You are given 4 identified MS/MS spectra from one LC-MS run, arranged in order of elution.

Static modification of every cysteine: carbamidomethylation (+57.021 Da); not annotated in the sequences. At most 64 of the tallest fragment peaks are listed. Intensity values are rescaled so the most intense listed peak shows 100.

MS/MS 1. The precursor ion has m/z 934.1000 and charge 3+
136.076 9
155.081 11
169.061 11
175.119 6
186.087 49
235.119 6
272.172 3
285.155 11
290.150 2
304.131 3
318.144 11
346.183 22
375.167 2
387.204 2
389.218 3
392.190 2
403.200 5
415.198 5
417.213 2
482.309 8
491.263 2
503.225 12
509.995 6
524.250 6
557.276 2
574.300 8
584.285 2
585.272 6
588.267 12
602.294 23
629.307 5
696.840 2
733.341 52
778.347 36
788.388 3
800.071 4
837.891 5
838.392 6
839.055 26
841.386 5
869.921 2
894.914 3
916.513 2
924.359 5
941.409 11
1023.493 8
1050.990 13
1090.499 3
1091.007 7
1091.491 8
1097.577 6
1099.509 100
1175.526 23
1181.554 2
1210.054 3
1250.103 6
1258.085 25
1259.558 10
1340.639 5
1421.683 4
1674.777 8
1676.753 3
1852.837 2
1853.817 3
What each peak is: 136.076 imm Y | 155.081 PG internal | 169.061 b2-NH3 | 175.119 y1 | 186.087 b2 | 235.119 PH internal | 285.155 b3 | 318.144 PGY internal | 346.183 y3 | 403.200 GMTL internal | 415.198 PGYP internal | 417.213 VPGY internal | 524.250 PPSQN internal | 574.300 a6 | 584.285 b6-H2O | 585.272 b6-NH3 | 588.267 y10^2 | 602.294 b6 | 778.347 y7 | 837.891 y15^2 | 838.392 y15^2+i | 839.055 y23^3 | 894.914 y16^2 | 941.409 y8 | 1050.990 y19^2 | 1090.499 y20-H2O^2 | 1091.007 y20-NH3^2 | 1099.509 y20^2 | 1175.526 y10 | 1258.085 y23^2 | 1674.777 y15
First choice: GQVPGYPPSQNPGMTLPHYPYGDGNR isolated at M+1
Confidence: 90%
Alternatives: nothing close
Mods: none; Elemental formula: C124H179N35O38S; Calculated mass: 2798.2871 Da

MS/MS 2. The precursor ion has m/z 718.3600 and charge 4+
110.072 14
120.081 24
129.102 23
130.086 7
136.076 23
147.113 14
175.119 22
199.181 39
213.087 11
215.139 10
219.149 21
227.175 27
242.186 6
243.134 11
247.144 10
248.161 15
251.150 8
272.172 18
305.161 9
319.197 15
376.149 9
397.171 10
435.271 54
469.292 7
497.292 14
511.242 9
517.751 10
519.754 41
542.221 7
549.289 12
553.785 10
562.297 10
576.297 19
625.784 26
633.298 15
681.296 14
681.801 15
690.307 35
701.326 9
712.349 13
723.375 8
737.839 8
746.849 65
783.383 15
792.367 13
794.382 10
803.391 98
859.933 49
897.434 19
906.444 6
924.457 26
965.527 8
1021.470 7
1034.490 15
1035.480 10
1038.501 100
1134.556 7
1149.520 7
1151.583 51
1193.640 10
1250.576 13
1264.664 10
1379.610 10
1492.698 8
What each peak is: 110.072 imm H | 120.081 imm F | 129.102 y1-H2O | 130.086 y1-NH3 | 136.076 imm Y | 147.113 y1 | 199.181 LI-CO internal | 215.139 IE-CO internal | 219.149 a2 | 227.175 LI internal | 243.134 IE internal | 247.144 b2 | 248.161 y2 | 251.150 IH internal | 319.197 y3 | 469.292 a4 | 497.292 b4 | 511.242 b9-NH3^2 | 517.751 y9^2 | 519.754 b9^2 | 542.221 PESNN internal | 549.289 y5 | 576.297 b10^2 | 625.784 y11^2 | 681.296 y12-H2O^2 | 681.801 y12-NH3^2 | 690.307 y12^2 | 712.349 y6 | 723.375 b6 | 737.839 y13-H2O^2 | 746.849 y13^2 | 783.383 y7 | 794.382 y14-H2O^2 | 803.391 y14^2 | 859.933 y15^2 | 897.434 y8 | 906.444 b8-H2O | 924.457 b8 | 1021.470 b9-NH3 | 1034.490 y9 | 1038.501 b9 | 1134.556 b10-NH3 | 1149.520 y10 | 1151.583 b10 | 1250.576 y11 | 1264.664 b11 | 1379.610 y12 | 1492.698 y13
First choice: FVIHPESNNLIIIETDHNAYTEATK isolated at M+1
Confidence: 90%
Alternatives: nothing close
Mods: none; Elemental formula: C128H197N33O42; Calculated mass: 2868.4294 Da

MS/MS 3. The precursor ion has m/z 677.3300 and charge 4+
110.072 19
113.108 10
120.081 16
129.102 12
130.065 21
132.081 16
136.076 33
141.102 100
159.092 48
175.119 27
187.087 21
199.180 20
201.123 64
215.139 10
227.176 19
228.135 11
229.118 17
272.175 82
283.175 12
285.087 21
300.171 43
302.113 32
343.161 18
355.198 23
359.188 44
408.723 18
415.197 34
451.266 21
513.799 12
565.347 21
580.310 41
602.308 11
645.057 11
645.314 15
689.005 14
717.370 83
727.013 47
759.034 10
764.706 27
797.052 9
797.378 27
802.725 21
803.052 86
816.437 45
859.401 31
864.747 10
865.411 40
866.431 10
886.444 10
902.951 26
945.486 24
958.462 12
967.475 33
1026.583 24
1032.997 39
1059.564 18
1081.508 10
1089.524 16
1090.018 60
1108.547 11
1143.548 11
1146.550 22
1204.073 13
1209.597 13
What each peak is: 110.072 imm H | 136.076 imm Y | 159.092 imm W | 175.119 y1 | 201.123 DL-CO internal | 228.135 LN internal | 229.118 DL internal | 272.175 a2 | 300.171 b2 | 302.113 WD internal | 343.161 DLN internal | 359.188 y5^2 | 408.723 y6^2 | 415.197 b3 | 451.266 y3 | 580.310 y4 | 602.308 y14^3 | 645.314 y15^3 | 689.005 y16^3 | 717.370 y5 | 727.013 y17^3 | 764.706 y18^3 | 803.052 y19^3 | 816.437 y6 | 902.951 y14^2 | 945.486 y7 | 958.462 y15-H2O^2 | 967.475 y15^2 | 1032.997 y16^2 | 1081.508 y17-NH3^2 | 1090.018 y17^2 | 1108.547 y8 | 1146.550 y18^2 | 1204.073 y19^2 | 1209.597 y9
First choice: IWDLNMENRPVETYQ[Deamidated]VHEYLR
Confidence: 99%
Alternatives: nothing close
Mods: deamidation on Q15; Elemental formula: C121H180N32O37S; Calculated mass: 2705.2908 Da

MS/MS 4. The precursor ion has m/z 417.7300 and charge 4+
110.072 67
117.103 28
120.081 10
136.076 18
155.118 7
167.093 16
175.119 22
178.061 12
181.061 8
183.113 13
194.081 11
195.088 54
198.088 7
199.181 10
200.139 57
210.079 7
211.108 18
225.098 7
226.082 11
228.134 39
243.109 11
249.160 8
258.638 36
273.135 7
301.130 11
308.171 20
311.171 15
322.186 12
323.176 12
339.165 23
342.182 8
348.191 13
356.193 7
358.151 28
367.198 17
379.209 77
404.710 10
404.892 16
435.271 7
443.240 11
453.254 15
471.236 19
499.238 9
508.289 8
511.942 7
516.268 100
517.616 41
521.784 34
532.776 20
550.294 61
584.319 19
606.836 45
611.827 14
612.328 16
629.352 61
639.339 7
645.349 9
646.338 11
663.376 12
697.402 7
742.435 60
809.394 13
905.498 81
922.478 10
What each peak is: 110.072 imm H | 120.081 imm F | 136.076 imm Y | 167.093 GH-CO internal | 175.119 y1 | 195.088 GH internal | 200.139 a2 | 211.108 b2-NH3 | 228.134 b2 | 258.638 y4^2 | 273.135 HY-CO internal | 301.130 HY internal | 308.171 LGH internal | 322.186 y2 | 348.191 y8^3 | 358.151 GHY internal | 367.198 y9^3 | 379.209 y3 | 404.892 y10^3 | 453.254 y7^2 | 471.236 LGHY internal | 499.238 y4-NH3 | 516.268 y4 | 521.784 y8^2 | 550.294 y9^2 | 606.836 y10^2 | 612.328 y5-NH3 | 629.352 y5 | 645.349 b11^2 | 663.376 y11^2 | 742.435 y6 | 905.498 y7
First choice: VQN[Deamidated]LLGHYLIHGFR
Confidence: 85%
Alternatives: VQNLLGHYLIHGFR isolated at M+1 (15%)
Mods: deamidation on N3; Elemental formula: C78H118N22O19; Calculated mass: 1666.8944 Da

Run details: The material is from Homo sapiens. Peptides were produced with trypsin as the protease. Precursors were fragmented using HCD.